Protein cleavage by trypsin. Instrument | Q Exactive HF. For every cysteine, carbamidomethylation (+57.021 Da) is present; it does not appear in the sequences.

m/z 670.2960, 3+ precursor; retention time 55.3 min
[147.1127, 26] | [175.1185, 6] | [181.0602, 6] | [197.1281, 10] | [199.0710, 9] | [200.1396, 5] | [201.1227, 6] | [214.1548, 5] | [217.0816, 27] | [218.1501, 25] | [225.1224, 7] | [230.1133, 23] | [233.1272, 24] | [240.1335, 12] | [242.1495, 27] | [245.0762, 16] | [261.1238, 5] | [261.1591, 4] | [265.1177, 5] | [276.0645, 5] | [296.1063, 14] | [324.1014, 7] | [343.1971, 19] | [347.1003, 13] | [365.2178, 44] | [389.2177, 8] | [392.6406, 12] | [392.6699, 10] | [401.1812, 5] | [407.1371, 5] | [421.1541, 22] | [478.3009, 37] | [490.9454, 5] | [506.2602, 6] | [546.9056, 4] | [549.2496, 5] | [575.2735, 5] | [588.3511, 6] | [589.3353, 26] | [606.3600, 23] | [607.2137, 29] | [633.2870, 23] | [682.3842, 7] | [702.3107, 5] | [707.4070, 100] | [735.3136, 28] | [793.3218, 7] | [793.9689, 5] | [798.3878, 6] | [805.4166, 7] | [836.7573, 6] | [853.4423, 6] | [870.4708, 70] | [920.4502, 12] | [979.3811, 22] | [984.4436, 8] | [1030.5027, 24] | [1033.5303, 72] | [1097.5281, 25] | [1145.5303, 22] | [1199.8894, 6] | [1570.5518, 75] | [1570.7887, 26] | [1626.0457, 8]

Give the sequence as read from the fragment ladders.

Neutral precursor mass: 2007.866 Da, from m/z 670.2960 at charge 3+.

Starting from water plus a proton (19.018), the y series reads from the C-terminus:
y1 147.1127: +128.0949 = K
y2 218.1501: +71.0374 = A
y3 365.2178: +147.0677 = F
y4 478.3009: +113.0831 = L/I
y5 606.3600: +128.0591 = Q
y6 707.4070: +101.0470 = T
y7 870.4708: +163.0638 = Y
y8 1030.5027: +160.0319 = C(+57.02)
y9 1145.5303: +115.0276 = D
How far from the last y ion to MH+? 863.34 = residues not identified by this step

b ladder as read from the N-terminus, with a proton (1.007) as the base:
b2 245.0762: +244.0689 = tentatively D + E, or M(+15.99) + P, order unknown
b? 633.2870: +388.2108 = residues not identified by this step
b? 793.3218: +160.0348 = C(+57.02)
b? 979.3811: +186.0593 = tentatively A + D, or E + G, order unknown

From b 793.3218, y 1145.5303 and the neutral mass: 71.03 = A

These steps get as far as <gap 244.0689><gap 388.2108>CADCYTQLFAK, leaving the gaps open. Leu and Ile weigh the same, so both are written L.

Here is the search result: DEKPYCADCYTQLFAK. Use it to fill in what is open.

244.0689 Da is DE, whose residues add up to 244.070.
388.2108 Da is KPY, whose residues add up to 388.211.
Its calculated mass is 2007.871 Da, and the precursor gives 2007.866.

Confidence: secure
Matched peaks:
| m/z | ion |
|---|---|
| 707.4070 | y6 |
| 870.4708 | y7 |
| 365.2178 | y3 |
| 478.3009 | y4 |
| 607.2137 | internal-PYCAD |
| 242.1495 | internal-QL |
| 217.0816 | a2 |
| 589.3353 | y5-NH3 |
| 147.1127 | y1 |
| 218.1501 | y2 |
| 1030.5027 | y8 |
| 233.1272 | internal-PY-CO |
| 633.2870 | b5 |
| 606.3600 | y5 |
| 230.1133 | internal-TQ |
| 979.3811 | b8 |
| 1145.5303 | y9 |
| 421.1541 | internal-PYC |
| 343.1971 | internal-TQL |
| 245.0762 | b2 |
| 296.1063 | internal-YC-CO |
| 347.1003 | internal-CAD |
| 389.2177 | internal-KPY |
| 793.3218 | b6 |
| 324.1014 | internal-YC |
| 201.1227 | y2-NH3 |
| 506.2602 | internal-YTQL |
| 853.4423 | y7-NH3 |
| 214.1548 | internal-QL-CO |
| 265.1177 | internal-YT |
| 549.2496 | internal-KPYC |
| 200.1396 | y2-H2O |
| 261.1238 | internal-PY |
| 276.0645 | internal-DC |
| 261.1591 | internal-LF |